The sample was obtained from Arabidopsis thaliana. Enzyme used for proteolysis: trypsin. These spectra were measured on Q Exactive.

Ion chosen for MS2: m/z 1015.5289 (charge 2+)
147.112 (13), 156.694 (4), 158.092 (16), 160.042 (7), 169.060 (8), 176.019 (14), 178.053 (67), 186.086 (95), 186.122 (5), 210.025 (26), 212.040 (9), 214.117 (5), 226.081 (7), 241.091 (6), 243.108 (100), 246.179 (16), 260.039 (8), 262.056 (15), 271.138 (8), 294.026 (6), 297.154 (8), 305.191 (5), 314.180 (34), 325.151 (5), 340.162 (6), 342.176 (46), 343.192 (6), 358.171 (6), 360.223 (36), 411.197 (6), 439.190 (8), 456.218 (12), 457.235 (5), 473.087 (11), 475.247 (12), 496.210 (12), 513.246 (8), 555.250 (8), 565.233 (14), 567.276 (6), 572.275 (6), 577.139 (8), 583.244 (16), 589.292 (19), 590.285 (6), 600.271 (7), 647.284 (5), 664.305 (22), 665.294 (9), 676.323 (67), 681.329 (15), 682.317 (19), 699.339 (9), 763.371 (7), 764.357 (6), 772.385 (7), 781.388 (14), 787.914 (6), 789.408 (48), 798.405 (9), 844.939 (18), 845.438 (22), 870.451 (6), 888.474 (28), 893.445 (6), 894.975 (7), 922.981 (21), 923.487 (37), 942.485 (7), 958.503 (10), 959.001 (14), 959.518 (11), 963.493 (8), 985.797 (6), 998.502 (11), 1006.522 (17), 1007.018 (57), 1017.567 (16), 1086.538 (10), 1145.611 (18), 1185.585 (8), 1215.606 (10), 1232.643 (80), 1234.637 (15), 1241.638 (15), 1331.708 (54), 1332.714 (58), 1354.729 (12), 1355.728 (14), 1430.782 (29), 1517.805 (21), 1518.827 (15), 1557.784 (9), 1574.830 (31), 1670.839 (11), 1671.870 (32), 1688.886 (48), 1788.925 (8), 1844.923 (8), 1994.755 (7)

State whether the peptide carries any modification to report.
None to report.

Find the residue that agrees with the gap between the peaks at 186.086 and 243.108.
The distance between the peaks is 57.022, which fits the residue mass of glycine (G), 57.021.

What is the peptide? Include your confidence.
NAGVNGSVVSEKVLSNDNVK
Posterior probability: 0.99
Close rivals: nothing close

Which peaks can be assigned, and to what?
- y1, 147.11
- a2, 158.09
- b2-NH3, 169.06
- b2, 186.09
- internal VN-CO, 186.12
- internal VN, 214.12
- b3-NH3, 226.08
- b3, 243.11
- y2, 246.18
- internal GVN, 271.14
- a4, 314.18
- b4-NH3, 325.15
- b4, 342.18
- y3-NH3, 343.19
- internal VNGS, 358.17
- y3, 360.22
- b5-NH3, 439.19
- b5, 456.22
- y4-H2O, 457.24
- y4, 475.25
- b6-NH3, 496.21
- b6, 513.25
- a7, 572.28
- b7-NH3, 583.24
- y5, 589.29
- b7, 600.27
- y6, 676.32
- b8-H2O, 681.33
- b8-NH3, 682.32
- b8, 699.34
- y7-NH3, 772.39
- b9-NH3, 781.39
- y15^2+, 787.91
- y7, 789.41
- b9, 798.41
- y16^2+, 844.94
- y16^2+ M+1, 845.44
- y8, 888.47
- y18^2+, 922.98
- y18^2+ M+1, 923.49
- y19^2+, 958.50
- y19^2+ M+1, 959.00
- precursor-H2O^2+, 1006.52
- precursor-NH3^2+, 1007.02
- y10, 1145.61
- y11-NH3, 1215.61
- y11, 1232.64
- b13, 1241.64
- y12, 1331.71
- y12 M+1, 1332.71
- b14, 1354.73
- b14 M+1, 1355.73
- y13, 1430.78
- y14, 1517.81
- y15, 1574.83
- b17, 1670.84
- y16, 1688.89

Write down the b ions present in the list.
b2, b3, b4, b5, b6, b7, b8, b9, b13, b14 and b17.

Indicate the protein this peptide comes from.
Chaperonin 60 subunit beta 1, chloroplastic (CPN60B1, P21240), residues 513 to 532.